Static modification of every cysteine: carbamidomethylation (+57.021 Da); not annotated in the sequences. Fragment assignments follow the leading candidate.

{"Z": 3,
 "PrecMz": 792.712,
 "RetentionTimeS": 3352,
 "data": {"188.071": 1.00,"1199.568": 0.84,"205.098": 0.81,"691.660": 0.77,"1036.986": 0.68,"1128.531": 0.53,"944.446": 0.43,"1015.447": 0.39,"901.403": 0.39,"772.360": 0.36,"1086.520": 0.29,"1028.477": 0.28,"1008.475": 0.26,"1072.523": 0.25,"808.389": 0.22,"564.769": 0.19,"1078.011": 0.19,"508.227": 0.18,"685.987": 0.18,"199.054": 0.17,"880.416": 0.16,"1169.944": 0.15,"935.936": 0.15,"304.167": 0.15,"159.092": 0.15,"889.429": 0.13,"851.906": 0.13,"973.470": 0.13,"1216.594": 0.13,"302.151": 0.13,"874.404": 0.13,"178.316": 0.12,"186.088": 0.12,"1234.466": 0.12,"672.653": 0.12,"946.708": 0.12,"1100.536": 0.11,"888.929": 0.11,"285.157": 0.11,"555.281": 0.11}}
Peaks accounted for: y1 +W 205.10, y2 +V 304.17, b2 +AN 186.09, b7 772.36, b8 +E 901.40, b9 +N 1015.45, b9(2+) 508.23, b10 +L 1128.53, b10(2+) 564.77, b11 +A 1199.57, b15(2+) 808.39, b16(2+) +S 851.91, b17(2+) +G 880.42, b18(2+) +Q 944.45, b19(2+) +Q 1008.48, b20(2+) +G 1036.99, b21(2+) +V 1086.52, b18-NH3(2+) 935.94, b20-NH3(2+) 1028.48, b21-NH3(2+) 1078.01, a10 1100.54, internal QGV 285.16, imm. W 159.09
Candidates, best first:
* ANDRESVENLAKSSNSGQQGVW (0.99)
PTMs: none | Elemental formula: C97H154N32O38 | Bond coverage: 13 of 21 | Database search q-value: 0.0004 | Organism: Homo sapiens | Precursor neutral mass: 2375.114 Da

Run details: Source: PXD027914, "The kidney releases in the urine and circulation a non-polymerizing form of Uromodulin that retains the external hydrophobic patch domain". Sample: Homo sapiens. The sample: method: Orbitrap Fusion Lumos, chymotrypsin digest, EThcD. Digestion protease: chymotrypsin. Peptides were fragmented with HCD.